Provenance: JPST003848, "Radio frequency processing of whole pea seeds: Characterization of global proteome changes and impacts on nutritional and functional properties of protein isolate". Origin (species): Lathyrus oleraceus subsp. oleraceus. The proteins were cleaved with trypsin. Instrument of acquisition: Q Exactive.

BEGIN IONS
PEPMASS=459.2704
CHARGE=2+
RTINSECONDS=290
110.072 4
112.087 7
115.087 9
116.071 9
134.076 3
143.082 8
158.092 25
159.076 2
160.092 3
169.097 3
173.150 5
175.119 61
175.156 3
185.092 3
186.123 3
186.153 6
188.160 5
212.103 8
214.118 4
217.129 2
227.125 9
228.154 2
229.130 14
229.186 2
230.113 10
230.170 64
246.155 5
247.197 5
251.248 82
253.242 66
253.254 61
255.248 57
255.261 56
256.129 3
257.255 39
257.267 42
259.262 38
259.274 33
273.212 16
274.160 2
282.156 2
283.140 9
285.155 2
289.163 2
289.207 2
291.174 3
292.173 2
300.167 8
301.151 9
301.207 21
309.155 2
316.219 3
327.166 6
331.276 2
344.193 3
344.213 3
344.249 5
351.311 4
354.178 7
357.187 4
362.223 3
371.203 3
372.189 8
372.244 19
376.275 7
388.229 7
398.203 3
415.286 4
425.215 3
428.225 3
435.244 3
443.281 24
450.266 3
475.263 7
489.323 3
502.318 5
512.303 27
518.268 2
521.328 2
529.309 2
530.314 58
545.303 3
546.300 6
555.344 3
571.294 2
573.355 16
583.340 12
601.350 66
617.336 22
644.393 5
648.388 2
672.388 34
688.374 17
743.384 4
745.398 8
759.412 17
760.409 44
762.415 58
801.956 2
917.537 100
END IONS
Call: [+229.1629]-AAASAAAR
Certainty: high
Modifications: a TMT 6/10/11-plex tag on the N-terminus
Calculated monoisotopic mass: 916.5293 Da
Intensity explained: 45%
Protein match: Hsp70-Hsp90 organizing protein 2 (KIW84_025240, A0A9D4YIN8)
Protein positions: 116-123
Taxon: Pisum sativum
Explained peaks: imm R-NH3 = 112.09 | y(1)-NH3 = 158.09 | y(1) = 175.12 | internal-AAS-H2O = 212.10 | internal-AAA = 214.12 | y(2)-NH3 = 229.13 | internal-AAS = 230.11 | intact tag = 230.17 | y(2) = 246.16 | a(1) = 273.21 | y(3)-NH3 = 300.17 | internal-AASA = 301.15 | b(1) = 301.21 | a(2) = 344.25 | y(4)-NH3 = 371.20 | b(2) = 372.24 | y(4) = 388.23 | a(3) = 415.29 | b(3) = 443.28 | prec-H2O++ = 450.27 | y(5) = 475.26 | a(4) = 502.32 | b(4)-H2O = 512.30 | b(4) = 530.31 | y(6) = 546.30 | a(5) = 573.36 | b(5)-H2O = 583.34 | b(5) = 601.35 | y(7) = 617.34 | a(6) = 644.39 | b(6) = 672.39 | prec = 917.54